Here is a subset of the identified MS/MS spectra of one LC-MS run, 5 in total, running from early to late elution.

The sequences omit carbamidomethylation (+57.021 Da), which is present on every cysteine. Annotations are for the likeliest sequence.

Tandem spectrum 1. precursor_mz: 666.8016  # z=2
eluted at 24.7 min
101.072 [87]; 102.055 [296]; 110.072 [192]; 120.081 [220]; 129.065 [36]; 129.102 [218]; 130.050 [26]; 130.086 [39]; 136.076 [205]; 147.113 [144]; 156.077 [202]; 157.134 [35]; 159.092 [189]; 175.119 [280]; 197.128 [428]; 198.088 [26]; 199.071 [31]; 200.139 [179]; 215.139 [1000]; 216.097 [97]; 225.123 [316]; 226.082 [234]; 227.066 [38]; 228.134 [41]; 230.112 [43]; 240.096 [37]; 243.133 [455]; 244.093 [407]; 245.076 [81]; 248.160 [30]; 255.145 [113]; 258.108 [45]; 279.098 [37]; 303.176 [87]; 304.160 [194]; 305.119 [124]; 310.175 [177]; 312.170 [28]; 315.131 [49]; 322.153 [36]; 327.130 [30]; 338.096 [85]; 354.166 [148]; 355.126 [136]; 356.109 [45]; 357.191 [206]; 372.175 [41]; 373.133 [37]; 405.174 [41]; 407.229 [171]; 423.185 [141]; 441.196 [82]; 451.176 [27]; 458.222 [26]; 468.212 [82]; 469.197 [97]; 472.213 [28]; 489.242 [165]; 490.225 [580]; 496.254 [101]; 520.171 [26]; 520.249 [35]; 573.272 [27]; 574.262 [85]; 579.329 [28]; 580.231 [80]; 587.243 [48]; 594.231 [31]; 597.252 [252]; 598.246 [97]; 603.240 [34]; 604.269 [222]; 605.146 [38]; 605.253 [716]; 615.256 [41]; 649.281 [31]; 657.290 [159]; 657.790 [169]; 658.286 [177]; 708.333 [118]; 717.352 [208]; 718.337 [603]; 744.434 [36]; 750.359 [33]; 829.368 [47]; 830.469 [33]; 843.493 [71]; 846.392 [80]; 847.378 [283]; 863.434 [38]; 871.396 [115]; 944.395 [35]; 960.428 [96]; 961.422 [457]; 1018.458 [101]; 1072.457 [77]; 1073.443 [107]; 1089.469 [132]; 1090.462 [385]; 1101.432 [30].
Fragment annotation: y1 +R 175.119, y2 +Q[+0.9840] 304.160, y4 +GE 490.225, y5 +D 605.253, y6 +L 718.337, y7 +E 847.378, y8 +N 961.422, y9 +E 1090.462, b2 +EL 243.133, b3 +E 372.175, b5 +NE 615.256, y4-H2O 472.213, y5-H2O 587.243, y7-H2O 829.368, y8-NH3 944.395, y9-H2O 1072.457, y9-NH3 1073.443, b2-H2O 225.123, b3-H2O 354.166, b4-H2O 468.212, b4-NH3 469.197, b5-H2O 597.252, a1 102.055, a2 215.139, p-H2O²⁺ 657.790, p-NH3²⁺ 658.286, internal-EN-CO 216.097, internal-EN-H2O 226.082, internal-EN 244.093, internal-ENE-H2O 355.126, internal-ENE 373.133
Candidate peptides:
#1 ELENELDGEQ[+0.9840]R, 95%

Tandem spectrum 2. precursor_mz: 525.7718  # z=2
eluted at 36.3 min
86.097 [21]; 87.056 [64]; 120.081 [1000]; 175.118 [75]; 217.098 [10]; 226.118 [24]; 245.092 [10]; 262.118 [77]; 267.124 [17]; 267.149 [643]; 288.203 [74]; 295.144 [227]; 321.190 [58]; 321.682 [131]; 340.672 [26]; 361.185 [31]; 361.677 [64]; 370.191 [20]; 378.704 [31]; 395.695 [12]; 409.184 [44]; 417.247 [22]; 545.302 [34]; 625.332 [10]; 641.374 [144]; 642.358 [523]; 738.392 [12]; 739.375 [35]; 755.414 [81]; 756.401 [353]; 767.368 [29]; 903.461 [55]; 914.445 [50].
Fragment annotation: y1 +R 175.118, y2 +L 288.203, y3 +Q[+0.9840] 417.247, y4 +Q 545.302, y5 +P 642.358, y5²⁺ 321.682, y6 +N 756.401, y6²⁺ 378.704, y7 +F 903.461, b2 +FF 295.144, b3 +N 409.184, y5-NH3 625.332, y6-NH3 739.375, y6-NH3²⁺ 370.191, a2 267.149, internal-PQ 226.118, internal-FN 262.118, imm(L/I) 86.097, imm(N) 87.056, imm(F) 120.081
Candidate peptides:
#1 FFNPQQ[+0.9840]LR, 95%

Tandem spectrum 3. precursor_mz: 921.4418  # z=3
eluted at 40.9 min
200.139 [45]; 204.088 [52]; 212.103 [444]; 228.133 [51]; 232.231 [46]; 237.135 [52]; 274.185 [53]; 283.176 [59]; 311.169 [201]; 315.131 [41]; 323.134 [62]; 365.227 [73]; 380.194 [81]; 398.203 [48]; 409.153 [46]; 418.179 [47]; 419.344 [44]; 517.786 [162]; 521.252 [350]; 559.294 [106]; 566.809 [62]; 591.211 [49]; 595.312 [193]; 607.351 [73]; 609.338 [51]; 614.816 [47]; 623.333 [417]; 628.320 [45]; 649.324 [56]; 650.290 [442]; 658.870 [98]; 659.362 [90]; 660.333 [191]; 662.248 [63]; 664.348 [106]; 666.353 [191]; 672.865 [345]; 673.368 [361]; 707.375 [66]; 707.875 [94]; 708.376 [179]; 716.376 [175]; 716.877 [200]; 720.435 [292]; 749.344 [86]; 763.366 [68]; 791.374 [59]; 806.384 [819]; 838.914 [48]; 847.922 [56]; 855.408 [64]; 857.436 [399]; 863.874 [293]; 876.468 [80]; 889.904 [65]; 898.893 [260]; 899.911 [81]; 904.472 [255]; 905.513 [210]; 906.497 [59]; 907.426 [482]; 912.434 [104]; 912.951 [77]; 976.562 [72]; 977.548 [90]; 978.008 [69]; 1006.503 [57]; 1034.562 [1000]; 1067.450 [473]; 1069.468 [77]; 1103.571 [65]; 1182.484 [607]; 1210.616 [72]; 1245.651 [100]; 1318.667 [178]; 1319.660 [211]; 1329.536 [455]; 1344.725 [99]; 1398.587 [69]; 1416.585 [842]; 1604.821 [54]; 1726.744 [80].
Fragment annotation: y2 +VR 274.185, y4 +SC 521.252, y5 +E 650.290, y7 +GV 806.384, y8 +T 907.426, y9 +C 1067.450, y10 +D 1182.484, y11 +F 1329.536, y12 +S 1416.585, y15 +PNV 1726.744, y15²⁺ 863.874, b3 +KVH 365.227, b5 +EL 607.351, b6 +L 720.435, b8 +GQ 905.513, b9 +E 1034.562, b9²⁺ 517.786, b11 +PN 1245.651, b11²⁺ 623.333, b12 +V 1344.725, b12²⁺ 672.865, b13²⁺ +S 716.376, y12-H2O 1398.587, b11-NH3²⁺ 614.816, b12-NH3²⁺ 664.348, b13-H2O²⁺ 707.375, b13-NH3²⁺ 707.875, b15-NH3²⁺ 838.914, internal-PN 212.103, internal-VH 237.135, internal-PNV 311.169, internal-GQE 315.131, internal-HEL 380.194, internal-PNVS 398.203, b12²⁺ iso1 673.368, b13-NH3²⁺ iso1 708.376, b13²⁺ iso1 716.877
Candidate peptides:
#1 KVHELLGQEPNVSFDCTGVESCVR at M+2, 99%

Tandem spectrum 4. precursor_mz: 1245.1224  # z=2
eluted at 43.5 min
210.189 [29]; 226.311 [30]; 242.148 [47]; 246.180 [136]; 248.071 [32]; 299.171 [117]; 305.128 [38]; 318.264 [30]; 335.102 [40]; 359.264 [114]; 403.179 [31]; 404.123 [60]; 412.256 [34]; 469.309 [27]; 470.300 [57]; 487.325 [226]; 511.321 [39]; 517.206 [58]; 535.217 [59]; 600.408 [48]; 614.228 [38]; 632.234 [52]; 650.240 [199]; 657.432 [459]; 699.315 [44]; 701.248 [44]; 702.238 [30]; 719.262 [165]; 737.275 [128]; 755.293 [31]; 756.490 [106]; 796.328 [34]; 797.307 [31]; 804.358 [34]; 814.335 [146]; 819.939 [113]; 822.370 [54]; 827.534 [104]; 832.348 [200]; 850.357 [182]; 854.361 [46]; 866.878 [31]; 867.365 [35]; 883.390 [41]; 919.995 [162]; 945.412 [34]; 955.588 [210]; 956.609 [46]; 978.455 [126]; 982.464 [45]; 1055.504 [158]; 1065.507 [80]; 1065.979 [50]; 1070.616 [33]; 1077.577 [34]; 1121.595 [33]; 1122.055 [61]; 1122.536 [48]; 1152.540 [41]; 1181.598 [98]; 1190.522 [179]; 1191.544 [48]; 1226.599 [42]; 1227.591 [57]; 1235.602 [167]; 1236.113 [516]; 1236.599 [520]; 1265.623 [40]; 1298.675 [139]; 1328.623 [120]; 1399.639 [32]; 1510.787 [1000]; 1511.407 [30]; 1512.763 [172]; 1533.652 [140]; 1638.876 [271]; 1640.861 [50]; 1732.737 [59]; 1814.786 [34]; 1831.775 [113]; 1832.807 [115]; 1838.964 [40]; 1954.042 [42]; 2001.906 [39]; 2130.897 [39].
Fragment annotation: y2 +VK 246.180, y3 +I 359.264, y4 +Q 487.325, y5 +I 600.408, y6 +G 657.432, y7 +V 756.490, y8 +A 827.534, y9 +Q 955.588, y10 +D 1070.616, y14 1510.787, y15 +K 1638.876, y15²⁺ 819.939, y17 +SI 1838.964, y17²⁺ 919.995, y18 +D 1954.042, y20²⁺ +SL 1077.577, b2 +CS 248.071, b3 +S 335.102, b5 +SL 535.217, b6 +D 650.240, b7 +S 737.275, b8 +I 850.357, b9 +K 978.455, b11 +PD 1190.522, b14 +NND 1533.652, b16 +QA 1732.737, b16²⁺ 866.878, b19 +VGI 2001.906, b20²⁺ +Q 1065.507, b21²⁺ +I 1122.055, y4-H2O 469.309, y4-NH3 470.300, b4-H2O 404.123, b5-H2O 517.206, b6-H2O 632.234, b7-H2O 719.262, b8-H2O 832.348, b17-NH3 1814.786, p-H2O²⁺ 1235.602, p-NH3²⁺ 1236.113, internal-IQ 242.148, internal-QAV 299.171, internal-SSLD 403.179, internal-GIQI 412.256
Candidate peptides:
#1 CSSSLDSIKPDNNDQAVGIQIVK at M+1, 99%

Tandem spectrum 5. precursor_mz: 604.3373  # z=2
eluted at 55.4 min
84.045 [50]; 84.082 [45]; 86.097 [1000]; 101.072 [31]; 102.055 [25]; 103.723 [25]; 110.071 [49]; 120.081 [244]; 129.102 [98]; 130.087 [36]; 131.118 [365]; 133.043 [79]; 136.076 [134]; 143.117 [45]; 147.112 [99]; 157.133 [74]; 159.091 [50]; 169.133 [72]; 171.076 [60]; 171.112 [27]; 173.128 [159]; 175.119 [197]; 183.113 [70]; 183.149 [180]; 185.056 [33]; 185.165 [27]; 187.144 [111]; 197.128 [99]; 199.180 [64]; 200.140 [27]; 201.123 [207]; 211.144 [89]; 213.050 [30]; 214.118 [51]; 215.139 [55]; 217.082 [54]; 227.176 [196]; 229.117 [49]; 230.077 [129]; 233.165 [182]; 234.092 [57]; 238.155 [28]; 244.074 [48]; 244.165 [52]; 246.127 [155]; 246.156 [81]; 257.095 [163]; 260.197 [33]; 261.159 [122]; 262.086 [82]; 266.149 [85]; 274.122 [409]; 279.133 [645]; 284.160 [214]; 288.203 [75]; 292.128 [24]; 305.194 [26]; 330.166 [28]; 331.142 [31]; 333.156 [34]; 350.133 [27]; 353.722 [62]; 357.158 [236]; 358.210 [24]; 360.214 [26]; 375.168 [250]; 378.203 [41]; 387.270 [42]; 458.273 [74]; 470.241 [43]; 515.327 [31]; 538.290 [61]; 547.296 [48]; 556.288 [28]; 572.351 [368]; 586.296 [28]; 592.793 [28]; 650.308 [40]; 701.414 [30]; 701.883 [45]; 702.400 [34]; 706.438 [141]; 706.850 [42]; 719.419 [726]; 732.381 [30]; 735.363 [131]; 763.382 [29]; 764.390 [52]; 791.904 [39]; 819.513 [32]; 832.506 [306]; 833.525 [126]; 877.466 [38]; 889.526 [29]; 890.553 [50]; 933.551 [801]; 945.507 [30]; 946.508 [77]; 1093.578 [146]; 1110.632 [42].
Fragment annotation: y1 +R 175.119, y2 +L 288.203, y3 +V 387.270, y4 +Q 515.327, y5 +G 572.351, y6 +F 719.419, y6²⁺ 360.214, y7 +I 832.506, y8 +T 933.551, y9 +C 1093.578, y9²⁺ 547.296, b2 +IC 274.122, b3 +T 375.168, y6-NH3 702.400, y8-H2O²⁺ 458.273, y9-H2O²⁺ 538.290, b3-H2O 357.158, b4-H2O 470.241, a2 246.127, internal-TI-CO 187.144, internal-TI-H2O 197.128, internal-TI 215.139, internal-IF-CO 233.165, internal-CT-CO 234.092, internal-CT-H2O 244.074, internal-IF 261.159, internal-CT 262.086, internal-FGQ 333.156, imm(Q-NH3) 84.045, imm(L/I) 86.097, imm(Q) 101.072, imm(F) 120.081, imm(C(cam)) 133.043
Candidate peptides:
#1 ICTIFGQVLR at M+1, 99%

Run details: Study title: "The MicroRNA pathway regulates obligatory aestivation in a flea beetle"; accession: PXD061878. Sample species: Psylliodes chrysocephalus. The sample: material: whole body, adult females (pool of 4). For digestion, trypsin was used. MS/MS on Q Exactive, fragmentation by HCD.